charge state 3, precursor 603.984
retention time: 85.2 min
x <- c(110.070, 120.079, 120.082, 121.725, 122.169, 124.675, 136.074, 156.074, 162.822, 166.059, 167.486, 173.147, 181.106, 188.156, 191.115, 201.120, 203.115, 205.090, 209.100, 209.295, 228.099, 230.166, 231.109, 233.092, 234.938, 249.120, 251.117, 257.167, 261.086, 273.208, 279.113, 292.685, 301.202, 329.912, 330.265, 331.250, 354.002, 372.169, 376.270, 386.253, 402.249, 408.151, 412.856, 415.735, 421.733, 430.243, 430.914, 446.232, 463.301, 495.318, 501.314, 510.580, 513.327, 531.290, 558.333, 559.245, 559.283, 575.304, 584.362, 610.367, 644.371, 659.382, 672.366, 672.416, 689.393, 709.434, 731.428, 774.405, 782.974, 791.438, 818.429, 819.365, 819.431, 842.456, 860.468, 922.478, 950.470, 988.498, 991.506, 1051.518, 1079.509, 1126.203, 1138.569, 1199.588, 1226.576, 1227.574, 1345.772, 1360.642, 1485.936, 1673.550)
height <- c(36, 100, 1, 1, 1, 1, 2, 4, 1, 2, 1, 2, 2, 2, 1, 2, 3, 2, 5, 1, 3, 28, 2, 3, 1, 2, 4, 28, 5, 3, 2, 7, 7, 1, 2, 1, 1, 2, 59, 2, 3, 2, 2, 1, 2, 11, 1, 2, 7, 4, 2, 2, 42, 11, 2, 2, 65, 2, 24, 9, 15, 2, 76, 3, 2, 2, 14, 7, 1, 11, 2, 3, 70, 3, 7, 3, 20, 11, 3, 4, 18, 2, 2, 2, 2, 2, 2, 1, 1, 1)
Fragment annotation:
376.270 → y1
513.327 → y2
257.167 → y2++
584.362 → y3
292.685 → y3++
731.428 → y4
860.468 → y5
991.506 → y6
1138.569 → y7
301.202 → b1
430.243 → b2
559.283 → b3
672.366 → b4
819.431 → b5
950.470 → b6
1079.509 → b7
1226.576 → b8
495.318 → y2-H2O
842.456 → y5-H2O
421.733 → y5-H2O++
273.208 → a1
402.249 → a2
531.290 → a3
644.371 → a4
791.438 → a5
922.478 → a6
1051.518 → a7
181.106 → internal AH-CO
209.100 → internal AH
233.092 → internal ME-CO
251.117 → internal FM-CO
261.086 → internal ME
279.113 → internal FM
372.169 → internal EEL
408.151 → internal FME
110.070 → imm H
120.079 → imm F
230.166 → cleaved tag
1227.574 → b8 M+1
Peptide matches: {"(tmt)-AEELFMEFAHK(tmt)": "almost certain"}
Backbone bonds with an ion: 10 of 10
Organism: Mus musculus
Precursor neutral mass: 1808.930 Da

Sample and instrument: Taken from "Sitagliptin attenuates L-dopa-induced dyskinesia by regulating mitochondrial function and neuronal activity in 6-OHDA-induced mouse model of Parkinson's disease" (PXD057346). Organism of origin: Mus musculus. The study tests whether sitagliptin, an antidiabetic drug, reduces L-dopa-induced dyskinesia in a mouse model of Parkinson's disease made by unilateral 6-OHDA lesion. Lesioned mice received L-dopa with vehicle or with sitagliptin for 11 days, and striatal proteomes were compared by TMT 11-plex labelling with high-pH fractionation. Sample details: run type: fraction series; material: striatum; mixed conditions: vehicle + L-dopa and sitagliptin + L-dopa; fraction: fraction 03. Proteins were cut into peptides with trypsin. The instrument was Orbitrap Exploris 240, and the fragmentation method was HCD.